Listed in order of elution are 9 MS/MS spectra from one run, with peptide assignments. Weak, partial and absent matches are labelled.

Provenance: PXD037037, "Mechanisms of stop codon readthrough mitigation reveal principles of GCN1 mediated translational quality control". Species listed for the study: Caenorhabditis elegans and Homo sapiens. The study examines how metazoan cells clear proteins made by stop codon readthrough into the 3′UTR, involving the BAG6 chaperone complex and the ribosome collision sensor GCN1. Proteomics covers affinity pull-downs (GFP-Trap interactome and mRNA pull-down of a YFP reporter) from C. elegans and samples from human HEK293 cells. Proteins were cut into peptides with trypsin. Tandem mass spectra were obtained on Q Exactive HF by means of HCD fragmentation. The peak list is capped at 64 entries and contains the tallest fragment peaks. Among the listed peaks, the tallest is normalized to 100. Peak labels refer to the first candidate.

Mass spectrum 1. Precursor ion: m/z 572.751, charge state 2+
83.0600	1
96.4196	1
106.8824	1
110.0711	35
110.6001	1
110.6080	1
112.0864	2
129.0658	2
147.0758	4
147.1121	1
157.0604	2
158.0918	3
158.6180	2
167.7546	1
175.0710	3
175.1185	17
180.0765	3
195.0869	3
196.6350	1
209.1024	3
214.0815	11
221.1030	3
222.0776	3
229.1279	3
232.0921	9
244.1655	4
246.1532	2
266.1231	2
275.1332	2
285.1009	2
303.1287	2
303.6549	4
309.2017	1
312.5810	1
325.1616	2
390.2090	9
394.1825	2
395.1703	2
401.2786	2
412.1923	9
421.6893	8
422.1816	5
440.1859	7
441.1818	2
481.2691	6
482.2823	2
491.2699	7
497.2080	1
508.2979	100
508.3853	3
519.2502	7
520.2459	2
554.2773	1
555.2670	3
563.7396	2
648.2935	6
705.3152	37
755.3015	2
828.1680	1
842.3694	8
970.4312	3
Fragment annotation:
110.0711 → H immonium
112.0864 → R-NH3 immonium
129.0658 → GA internal
147.0758 → a2
157.0604 → b2-H2O
158.0918 → y1-NH3
175.0710 → b2
175.1185 → y1
195.0869 → HG internal
209.1024 → AH internal
214.0815 → b3-H2O
229.1279 → y2-NH3
232.0921 → b3
246.1532 → y2
266.1231 → GAH internal
275.1332 → a4
303.1287 → b4
390.2090 → y4
412.1923 → a5
421.6893 → y8²⁺
422.1816 → b5-H2O
440.1859 → b5
497.2080 → b6
519.2502 → y5
563.7396 → parent-H2O²⁺
648.2935 → y6
705.3152 → y7
842.3694 → y8
970.4312 → y10
Potential peptides:
  SSGAHGEEGSAR (0.99)
Termini: one end was not made by the enzyme

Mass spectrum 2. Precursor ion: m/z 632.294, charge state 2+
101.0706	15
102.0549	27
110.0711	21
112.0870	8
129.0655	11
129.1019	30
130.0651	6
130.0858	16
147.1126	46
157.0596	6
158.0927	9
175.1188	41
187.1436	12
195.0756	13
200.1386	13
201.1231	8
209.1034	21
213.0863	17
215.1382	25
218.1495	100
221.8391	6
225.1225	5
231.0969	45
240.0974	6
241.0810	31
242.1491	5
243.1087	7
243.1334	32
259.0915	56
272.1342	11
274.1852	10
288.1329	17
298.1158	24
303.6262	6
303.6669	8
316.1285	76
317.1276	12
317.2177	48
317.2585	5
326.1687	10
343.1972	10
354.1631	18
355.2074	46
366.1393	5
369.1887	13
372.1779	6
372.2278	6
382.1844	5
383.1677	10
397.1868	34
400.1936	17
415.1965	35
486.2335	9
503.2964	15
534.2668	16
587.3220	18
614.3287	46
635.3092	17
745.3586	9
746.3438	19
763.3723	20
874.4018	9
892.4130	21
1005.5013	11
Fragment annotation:
101.0706 → Q immonium
102.0549 → a1
110.0711 → H immonium
129.1019 → y1-H2O
130.0858 → y1-NH3
147.1126 → y1
200.1386 → y2-H2O
201.1231 → y2-NH3
218.1495 → y2
231.0969 → a2
241.0810 → b2-H2O
259.0915 → b2
354.1631 → b3-H2O
372.1779 → b3
382.1844 → y6²⁺
534.2668 → y4
635.3092 → y5
745.3586 → y6-H2O
746.3438 → y6-NH3
763.3723 → y6
874.4018 → y7-H2O
892.4130 → y7
1005.5013 → y8
Potential peptides:
  EELEQTYH[Oxidation]AK (0.25)

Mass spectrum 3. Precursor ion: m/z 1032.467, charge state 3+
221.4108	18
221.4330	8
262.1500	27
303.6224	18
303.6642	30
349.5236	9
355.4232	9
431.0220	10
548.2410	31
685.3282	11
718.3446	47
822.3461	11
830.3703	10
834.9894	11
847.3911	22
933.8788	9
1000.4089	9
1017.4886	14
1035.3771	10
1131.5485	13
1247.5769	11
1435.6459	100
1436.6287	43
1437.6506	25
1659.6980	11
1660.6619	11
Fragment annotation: no ion series assigned
Potential peptides: not identified

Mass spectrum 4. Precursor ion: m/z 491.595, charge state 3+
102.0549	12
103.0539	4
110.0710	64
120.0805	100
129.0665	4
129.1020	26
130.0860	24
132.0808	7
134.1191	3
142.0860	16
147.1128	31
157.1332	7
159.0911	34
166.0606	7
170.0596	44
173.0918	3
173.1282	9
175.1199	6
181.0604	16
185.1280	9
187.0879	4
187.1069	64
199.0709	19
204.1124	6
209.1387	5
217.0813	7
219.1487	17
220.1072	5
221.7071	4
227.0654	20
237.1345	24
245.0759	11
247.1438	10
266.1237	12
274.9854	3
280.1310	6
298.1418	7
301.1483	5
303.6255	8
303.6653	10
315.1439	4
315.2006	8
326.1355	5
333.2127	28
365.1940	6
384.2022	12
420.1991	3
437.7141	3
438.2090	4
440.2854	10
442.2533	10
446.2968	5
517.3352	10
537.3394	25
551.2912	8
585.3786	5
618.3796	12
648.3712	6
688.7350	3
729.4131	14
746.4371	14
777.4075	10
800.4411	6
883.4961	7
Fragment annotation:
102.0549 → a1
110.0710 → H immonium
120.0805 → F immonium
129.1020 → y1-H2O
130.0860 → y1-NH3
147.1128 → y1
157.1332 → AI-CO internal
173.0918 → TA internal
185.1280 → AI internal
209.1387 → VH-CO internal
217.0813 → a2
219.1487 → VF-CO internal
227.0654 → b2-H2O
237.1345 → VH internal
245.0759 → b2
247.1438 → VF internal
266.1237 → HQ internal
301.1483 → QTA internal
315.2006 → y2-H2O
326.1355 → b3-H2O
333.2127 → y2
365.1940 → VHQ internal
384.2022 → FVH internal
438.2090 → HQTA internal
442.2533 → y7²⁺
446.2968 → y3
517.3352 → y4
618.3796 → y5
729.4131 → y6-NH3
746.4371 → y6
883.4961 → y7
Potential peptides:
  EDVFVHQTAIK[Carboxymethyl]K (0.75)

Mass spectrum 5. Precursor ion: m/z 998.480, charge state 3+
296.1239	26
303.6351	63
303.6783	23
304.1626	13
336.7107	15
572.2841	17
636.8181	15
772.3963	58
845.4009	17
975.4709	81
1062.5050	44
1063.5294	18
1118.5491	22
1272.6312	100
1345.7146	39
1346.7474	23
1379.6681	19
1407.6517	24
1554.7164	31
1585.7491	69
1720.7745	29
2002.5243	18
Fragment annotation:
304.1626 → y2
572.2841 → b5
636.8181 → y12²⁺
845.4009 → b8
975.4709 → y9
1062.5050 → y10
1272.6312 → y12
1379.6681 → a14
1407.6517 → b14
1585.7491 → y15
1720.7745 → b17
Potential peptides:
  RNSVDTATSSSLSTPSEPLSPTSSLGEER picked at isotope +1 (0.90)

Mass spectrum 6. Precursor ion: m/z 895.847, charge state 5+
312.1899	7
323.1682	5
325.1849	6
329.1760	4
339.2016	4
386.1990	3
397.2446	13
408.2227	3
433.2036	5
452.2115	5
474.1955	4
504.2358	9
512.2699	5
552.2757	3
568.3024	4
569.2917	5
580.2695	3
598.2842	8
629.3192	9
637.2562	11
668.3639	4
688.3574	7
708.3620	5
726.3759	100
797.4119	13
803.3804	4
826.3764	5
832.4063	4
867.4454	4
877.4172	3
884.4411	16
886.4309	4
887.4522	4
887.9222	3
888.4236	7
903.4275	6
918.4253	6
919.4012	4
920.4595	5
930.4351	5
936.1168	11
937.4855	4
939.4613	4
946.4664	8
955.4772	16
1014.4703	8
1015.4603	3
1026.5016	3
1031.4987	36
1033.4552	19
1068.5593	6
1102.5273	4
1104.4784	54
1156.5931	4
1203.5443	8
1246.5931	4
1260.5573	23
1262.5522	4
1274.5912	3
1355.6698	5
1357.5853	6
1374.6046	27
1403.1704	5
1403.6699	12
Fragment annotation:
397.2446 → b4
512.2699 → b5
884.4411 → b8
1031.4987 → y17²⁺
1246.5931 → a11
1274.5912 → b11
Potential peptides:
  VPSIDVLC[Carbamidomethyl]NEFHTPHDAAFFLSRPMYAHHISSKYDELK picked at isotope +3 (0.55)

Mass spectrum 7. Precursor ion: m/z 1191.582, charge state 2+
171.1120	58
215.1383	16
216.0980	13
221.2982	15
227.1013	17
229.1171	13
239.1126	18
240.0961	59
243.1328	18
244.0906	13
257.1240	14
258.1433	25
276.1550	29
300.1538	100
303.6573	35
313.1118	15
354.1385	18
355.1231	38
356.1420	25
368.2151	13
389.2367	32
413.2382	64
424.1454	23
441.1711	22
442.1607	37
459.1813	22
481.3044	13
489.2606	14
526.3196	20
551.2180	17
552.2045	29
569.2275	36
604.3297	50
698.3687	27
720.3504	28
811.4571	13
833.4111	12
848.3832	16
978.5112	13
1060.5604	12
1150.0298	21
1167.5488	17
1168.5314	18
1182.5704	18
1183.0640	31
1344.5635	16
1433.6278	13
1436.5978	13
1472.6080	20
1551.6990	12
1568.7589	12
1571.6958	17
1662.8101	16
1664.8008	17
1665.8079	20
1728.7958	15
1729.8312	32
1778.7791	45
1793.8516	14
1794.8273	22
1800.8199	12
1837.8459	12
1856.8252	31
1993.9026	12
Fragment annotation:
171.1120 → b2
258.1433 → y2-H2O
276.1550 → y2
300.1538 → b3
389.2367 → y3
413.2382 → b4
526.3196 → b5
604.3297 → y5
698.3687 → b7
811.4571 → b8
1182.5704 → parent-H2O²⁺
1183.0640 → parent-NH3²⁺
1344.5635 → y11
1472.6080 → y12
1571.6958 → y13
1856.8252 → y16
1993.9026 → b18
Potential peptides:
  AVELLGDIVQNC[Carbamidomethyl]SLEDSQIEK and a sodium ion in place of a proton (+21.982 Da), position not fixed by the fragments (0.90)

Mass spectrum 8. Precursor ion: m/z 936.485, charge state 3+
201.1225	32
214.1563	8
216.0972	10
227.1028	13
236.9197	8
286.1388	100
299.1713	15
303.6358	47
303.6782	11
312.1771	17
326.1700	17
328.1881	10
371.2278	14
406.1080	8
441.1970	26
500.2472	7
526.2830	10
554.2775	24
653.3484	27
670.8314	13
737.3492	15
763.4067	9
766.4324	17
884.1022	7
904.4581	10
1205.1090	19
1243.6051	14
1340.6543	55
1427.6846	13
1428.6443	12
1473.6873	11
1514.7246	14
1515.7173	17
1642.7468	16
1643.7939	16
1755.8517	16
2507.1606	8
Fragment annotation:
286.1388 → b3
312.1771 → y2
326.1700 → DIP internal
328.1881 → VDL internal
441.1970 → PEVD internal
554.2775 → PEVDL internal
653.3484 → PEVDLV internal
670.8314 → y11²⁺
1243.6051 → y10
1340.6543 → y11
1427.6846 → y12
1514.7246 → y13
1515.7173 → y13 isotope
1755.8517 → y15
Potential peptides:
  GLDIPEVDLVIQSSPPQDVESYIHR picked at isotope +1 (0.90)

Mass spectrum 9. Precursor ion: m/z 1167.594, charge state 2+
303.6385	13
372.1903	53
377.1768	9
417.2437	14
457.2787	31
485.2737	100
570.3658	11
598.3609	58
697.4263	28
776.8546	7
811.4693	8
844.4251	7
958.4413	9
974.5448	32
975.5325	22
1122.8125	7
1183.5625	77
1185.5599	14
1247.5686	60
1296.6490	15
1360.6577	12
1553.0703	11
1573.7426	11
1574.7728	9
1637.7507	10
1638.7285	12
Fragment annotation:
417.2437 → y3
485.2737 → b4
570.3658 → a5
598.3609 → b5
697.4263 → b6
811.4693 → b7
974.5448 → b8
1183.5625 → y10-CH4SO
1247.5686 → y10
1296.6490 → y11-CH4SO
1360.6577 → y11
1573.7426 → y13-CH4SO
1637.7507 → y13
Potential peptides:
  RTNLIVNYLPQNM[Oxidation]TQDELR (0.90)
Termini: one end was not made by the enzyme